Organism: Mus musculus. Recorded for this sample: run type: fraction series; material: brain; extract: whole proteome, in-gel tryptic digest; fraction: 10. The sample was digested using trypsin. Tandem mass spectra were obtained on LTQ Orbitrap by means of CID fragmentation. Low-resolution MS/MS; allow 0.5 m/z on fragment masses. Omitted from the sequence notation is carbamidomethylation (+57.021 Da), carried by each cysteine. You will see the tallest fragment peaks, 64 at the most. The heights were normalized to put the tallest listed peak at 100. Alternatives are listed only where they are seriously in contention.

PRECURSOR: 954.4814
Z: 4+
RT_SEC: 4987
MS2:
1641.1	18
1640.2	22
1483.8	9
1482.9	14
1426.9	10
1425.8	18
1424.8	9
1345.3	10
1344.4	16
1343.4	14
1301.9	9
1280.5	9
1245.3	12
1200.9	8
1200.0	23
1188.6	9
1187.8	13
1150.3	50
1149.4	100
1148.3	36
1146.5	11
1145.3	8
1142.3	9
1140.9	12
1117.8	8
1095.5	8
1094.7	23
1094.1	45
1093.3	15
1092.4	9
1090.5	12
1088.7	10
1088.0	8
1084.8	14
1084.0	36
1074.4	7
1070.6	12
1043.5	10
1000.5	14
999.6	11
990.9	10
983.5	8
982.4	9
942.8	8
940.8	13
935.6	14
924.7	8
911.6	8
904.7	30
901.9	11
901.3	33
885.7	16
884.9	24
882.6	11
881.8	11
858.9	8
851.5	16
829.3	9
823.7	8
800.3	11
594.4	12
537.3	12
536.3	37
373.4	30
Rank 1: NPLGLVPVLENSQGHLVTESVITCEYLDEAYPEK picked at isotope +1 (25%); else NPLGLVPVLEN[Deamidated]SQGHLVTESVITCEYLDEAYPEK (25%); else NPLGLVPVLENSQ[Deamidated]GHLVTESVITCEYLDEAYPEK (20%); else N[Deamidated]PLGLVPVLENSQGHLVTESVITCEYLDEAYPEK (10%)
Observed mass: 3813.896 Da (M+1 peak)
Peak assignments, taking the likeliest candidate: 373.4 y3, 536.3 y4, 537.3 y4 isotope, 594.4 b6, 851.5 y7, 884.9 b17(2+), 990.9 b19-H2O(2+), 999.6 b19(2+), 1043.5 b20(2+), 1074.4 y28(3+), 1084.0 b21-H2O(2+), 1145.3 y30(3+), 1149.4 b22(2+), 1200.0 b23(2+), 1344.4 b25(2+), 1425.8 b26(2+), 1640.2 b30(2+)